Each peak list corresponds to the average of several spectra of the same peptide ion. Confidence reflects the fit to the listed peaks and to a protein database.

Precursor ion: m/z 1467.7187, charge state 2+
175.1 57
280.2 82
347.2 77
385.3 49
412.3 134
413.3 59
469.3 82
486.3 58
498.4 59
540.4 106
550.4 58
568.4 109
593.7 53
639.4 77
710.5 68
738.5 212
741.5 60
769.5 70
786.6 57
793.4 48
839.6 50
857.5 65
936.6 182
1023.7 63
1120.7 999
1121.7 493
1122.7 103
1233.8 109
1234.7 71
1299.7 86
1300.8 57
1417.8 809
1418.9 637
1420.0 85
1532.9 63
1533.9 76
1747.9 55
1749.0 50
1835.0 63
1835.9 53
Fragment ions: 175.1 [y1 +R], 347.2 [y3 +TA], 738.5 [y6 +PYM], 936.6 [y8 +PT], 1023.7 [y9 +S], 1120.7 [y10 +P], 1233.8 [y11 +L], 1417.8 [y13 +PS], 1532.9 [y14 +D], 1747.9 [y16 +SQ], 1835.0 [y17 +S], 786.6 [b8], 857.5 [b9 +A], 385.3 [b4-H2O], 498.4 [b5-H2O], 769.5 [b8-NH3], 1121.7 [y10 isotope], 1234.7 [y11 isotope], 1418.9 [y13 isotope], 1749.0 [y16 isotope], 1835.9 [y17 isotope]
Top hit: FAPSLNGVAATASSQDPSLPSPTPYMTAR (confidence 99%)
Chemical formula: C128H200N34O43S; Backbone bonds with an ion: 13 of 28

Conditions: Species sampled: Zea mays. How were the ions fragmented? By HCD. Low-resolution MS/MS; allow 0.5 m/z on fragment masses.